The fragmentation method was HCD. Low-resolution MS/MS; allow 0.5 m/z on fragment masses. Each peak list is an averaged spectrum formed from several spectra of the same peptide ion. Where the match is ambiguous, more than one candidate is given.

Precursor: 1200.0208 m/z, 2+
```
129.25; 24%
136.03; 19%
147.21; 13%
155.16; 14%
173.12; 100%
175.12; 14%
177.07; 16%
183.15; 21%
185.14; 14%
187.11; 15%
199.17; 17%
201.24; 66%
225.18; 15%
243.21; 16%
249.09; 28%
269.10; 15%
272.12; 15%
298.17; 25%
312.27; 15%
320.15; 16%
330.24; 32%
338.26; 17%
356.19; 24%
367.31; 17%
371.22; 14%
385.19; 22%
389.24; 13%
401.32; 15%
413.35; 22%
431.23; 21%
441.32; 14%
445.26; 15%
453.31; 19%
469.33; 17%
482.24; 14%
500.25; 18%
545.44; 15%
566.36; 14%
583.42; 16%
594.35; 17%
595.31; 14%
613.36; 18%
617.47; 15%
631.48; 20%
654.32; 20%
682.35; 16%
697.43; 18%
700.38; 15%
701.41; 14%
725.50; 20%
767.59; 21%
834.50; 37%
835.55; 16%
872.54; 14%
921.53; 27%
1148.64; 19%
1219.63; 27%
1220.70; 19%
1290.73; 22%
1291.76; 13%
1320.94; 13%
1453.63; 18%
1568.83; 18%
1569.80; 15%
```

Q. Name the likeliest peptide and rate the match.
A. {"SIEADDSLDYAANLSHMLGFDD": 0.99}

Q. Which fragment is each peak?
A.
  249.09 y2
  453.31 y4
  566.36 y5
  697.43 y6
  834.50 y7
  921.53 y8
  1148.64 y10
  1219.63 y11
  1290.73 y12
  1453.63 y13
  1568.83 y14
  201.24 b2
  330.24 b3
  401.32 b4
  631.48 b6
  183.15 b2-H2O
  312.27 b3-H2O
  613.36 b6-H2O
  700.38 b7-H2O
  173.12 a2
  835.55 y7 M+1
  1220.70 y11 M+1
  1291.76 y12 M+1
  1569.80 y14 M+1

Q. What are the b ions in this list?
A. b2, b3, b4 and b6.

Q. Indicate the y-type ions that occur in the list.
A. y2, y4, y5, y6, y7, y8, y10, y11, y12, y13 and y14.

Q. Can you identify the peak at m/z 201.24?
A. The peak at m/z 201.24 belongs to b2, i.e. the first 2 residues (SI), charge 1+.

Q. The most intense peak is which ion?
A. m/z 173.12, ion a2, the first 2 residues (SI), charge 1+, minus CO.